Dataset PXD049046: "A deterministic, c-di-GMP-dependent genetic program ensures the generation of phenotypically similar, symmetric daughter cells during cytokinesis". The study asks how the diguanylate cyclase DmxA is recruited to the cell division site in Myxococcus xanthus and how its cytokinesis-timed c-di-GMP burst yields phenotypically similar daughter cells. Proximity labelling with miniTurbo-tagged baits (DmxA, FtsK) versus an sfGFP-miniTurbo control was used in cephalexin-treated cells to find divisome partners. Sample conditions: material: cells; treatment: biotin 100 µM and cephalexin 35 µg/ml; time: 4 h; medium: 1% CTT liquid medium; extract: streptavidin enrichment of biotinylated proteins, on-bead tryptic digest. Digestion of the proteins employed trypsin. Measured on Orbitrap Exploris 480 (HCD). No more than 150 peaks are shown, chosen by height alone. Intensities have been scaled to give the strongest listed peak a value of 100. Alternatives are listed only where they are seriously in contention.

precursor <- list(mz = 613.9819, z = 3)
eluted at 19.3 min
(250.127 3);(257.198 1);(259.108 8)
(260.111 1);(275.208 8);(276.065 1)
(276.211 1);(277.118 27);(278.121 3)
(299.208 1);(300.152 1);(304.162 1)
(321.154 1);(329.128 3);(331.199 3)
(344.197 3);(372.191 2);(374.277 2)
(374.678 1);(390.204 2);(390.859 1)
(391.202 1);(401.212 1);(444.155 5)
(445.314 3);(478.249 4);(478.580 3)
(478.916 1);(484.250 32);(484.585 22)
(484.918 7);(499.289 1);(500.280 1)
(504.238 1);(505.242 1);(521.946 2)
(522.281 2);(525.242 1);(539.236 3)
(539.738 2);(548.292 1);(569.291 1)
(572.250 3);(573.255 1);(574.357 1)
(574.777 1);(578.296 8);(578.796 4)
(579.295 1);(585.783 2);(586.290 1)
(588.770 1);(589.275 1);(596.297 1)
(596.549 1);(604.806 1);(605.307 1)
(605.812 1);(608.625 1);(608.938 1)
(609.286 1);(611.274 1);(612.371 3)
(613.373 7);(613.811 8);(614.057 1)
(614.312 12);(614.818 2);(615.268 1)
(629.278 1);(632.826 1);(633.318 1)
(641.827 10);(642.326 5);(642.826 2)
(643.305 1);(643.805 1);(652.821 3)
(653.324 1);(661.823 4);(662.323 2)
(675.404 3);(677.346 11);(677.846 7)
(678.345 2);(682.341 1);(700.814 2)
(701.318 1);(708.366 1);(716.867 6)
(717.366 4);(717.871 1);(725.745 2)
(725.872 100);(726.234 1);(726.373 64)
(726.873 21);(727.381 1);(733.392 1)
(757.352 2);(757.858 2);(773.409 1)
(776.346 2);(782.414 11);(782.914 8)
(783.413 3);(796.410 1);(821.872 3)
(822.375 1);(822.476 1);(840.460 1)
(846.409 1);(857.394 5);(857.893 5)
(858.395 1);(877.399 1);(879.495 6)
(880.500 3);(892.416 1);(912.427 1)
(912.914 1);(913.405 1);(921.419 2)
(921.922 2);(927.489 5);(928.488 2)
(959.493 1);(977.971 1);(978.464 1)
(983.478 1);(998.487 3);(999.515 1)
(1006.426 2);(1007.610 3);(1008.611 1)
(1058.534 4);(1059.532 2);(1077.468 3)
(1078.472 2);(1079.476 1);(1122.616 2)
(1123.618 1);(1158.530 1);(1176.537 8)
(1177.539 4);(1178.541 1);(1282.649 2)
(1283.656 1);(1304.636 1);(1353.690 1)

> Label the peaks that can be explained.
275.208 = y2; 374.277 = y3; 445.314 = y4; 574.357 = y5; 675.404 = y6; 822.476 = y7; 879.495 = y8; 1122.616 = y10; 1282.649 = y11; 641.827 = y11^2; 1353.690 = y12; 677.346 = y12^2; 725.872 = y13^2; 484.250 = y13^3; 782.414 = y14^2; 521.946 = y14^3; 277.118 = b2; 390.204 = b3; 257.198 = y2-18; 632.826 = y11-18^2; 633.318 = y11-17^2; 716.867 = y13-18^2; 773.409 = y14-18^2; 259.108 = b2-18; 372.191 = b3-18; 276.065 = int. C[+57.0215]D; 299.208 = int. AVK; 329.128 = int. PAC[+57.0215]; 444.155 = int. PAC[+57.0215]D; 572.250 = int. PAC[+57.0215]DK; 260.111 = b2-18+i; 276.211 = y2+i; 278.121 = b2+i; 484.585 = y13^3+i; 484.918 = y13^3+2i; 522.281 = y14^3+i; 573.255 = int. PAC[+57.0215]DK+i; 642.326 = y11^2+i; 642.826 = y11^2+2i; 677.846 = y12^2+i; 678.345 = y12^2+2i; 717.366 = y13-18^2+i; 717.871 = y13-18^2+2i; 726.373 = y13^2+i; 726.873 = y13^2+2i; 727.381 = y13^2+3i; 782.914 = y14^2+i; 783.413 = y14^2+2i; 880.500 = y8+i; 1123.618 = y10+i; 1283.656 = y11+i

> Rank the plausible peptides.
  EFIPAC[+57.0215]DKGFTEAVKK: 99%